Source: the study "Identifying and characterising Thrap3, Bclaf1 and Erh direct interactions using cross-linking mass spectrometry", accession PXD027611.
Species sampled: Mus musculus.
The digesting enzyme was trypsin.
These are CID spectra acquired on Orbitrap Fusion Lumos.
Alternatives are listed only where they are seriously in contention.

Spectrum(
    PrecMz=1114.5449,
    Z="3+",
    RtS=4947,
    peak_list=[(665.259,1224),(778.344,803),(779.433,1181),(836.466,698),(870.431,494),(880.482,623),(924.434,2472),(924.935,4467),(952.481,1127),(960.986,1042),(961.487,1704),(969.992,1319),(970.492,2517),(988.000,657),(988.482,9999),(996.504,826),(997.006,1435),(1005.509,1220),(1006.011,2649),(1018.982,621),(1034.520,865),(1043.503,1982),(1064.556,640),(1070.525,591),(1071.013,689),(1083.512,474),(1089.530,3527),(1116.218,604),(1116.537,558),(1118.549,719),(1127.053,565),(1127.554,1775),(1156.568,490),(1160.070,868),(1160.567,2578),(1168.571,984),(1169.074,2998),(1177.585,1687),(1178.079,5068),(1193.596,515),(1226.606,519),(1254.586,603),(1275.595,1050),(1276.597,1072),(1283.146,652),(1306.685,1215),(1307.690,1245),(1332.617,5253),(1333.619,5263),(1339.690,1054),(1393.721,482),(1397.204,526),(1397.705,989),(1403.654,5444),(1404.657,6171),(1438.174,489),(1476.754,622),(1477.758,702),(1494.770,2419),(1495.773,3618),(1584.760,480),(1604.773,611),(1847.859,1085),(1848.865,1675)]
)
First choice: LTPRPSPSPMIESTPM(ox)SIAGDATPLLDEMDR [90%]
Modifications: oxidation on M16; Molecular formula: C141H233N37O50S3; Calculated monoisotopic mass: 3340.5989 Da; Matched intensity: 77%; Backbone bonds with an ion: 13 of 30; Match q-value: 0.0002
Ions assigned: 988.482 (y8); 1404.657 (y13 iso1); 1403.654 (y13); 1333.619 (y12 iso1); 1332.617 (y12); 924.935 (y17(2+) iso1); 1495.773 (b14 iso1); 1089.530 (y9); 1169.074 (b23-NH3(2+)); 1006.011 (b19(2+) iso1); 1160.567 (y10); 970.492 (b18(2+) iso1); 924.434 (y17(2+)); 1494.770 (b14); 961.487 (b18-NH3(2+)); 1177.585 (b23(2+)); 1848.865 (y17 iso1); 997.006 (b19-NH3(2+)); 969.992 (b18(2+)); 1307.690 (b12 iso1); 665.259 (y5); 1005.509 (b19(2+)); 1306.685 (b12); 1847.859 (y17); 1276.597 (y11 iso1); 1275.595 (y11); 960.986 (b18-H2O(2+)); 1168.571 (b23-H2O(2+)); 996.504 (b19-H2O(2+)); 778.344 (y6); 1118.549 (b22-NH3(2+)); 1477.758 (b14-H2O iso1); 836.466 (b8); 1064.556 (b10); 1476.754 (b14-H2O); 1127.053 (b22(2+)); 1393.721 (b13)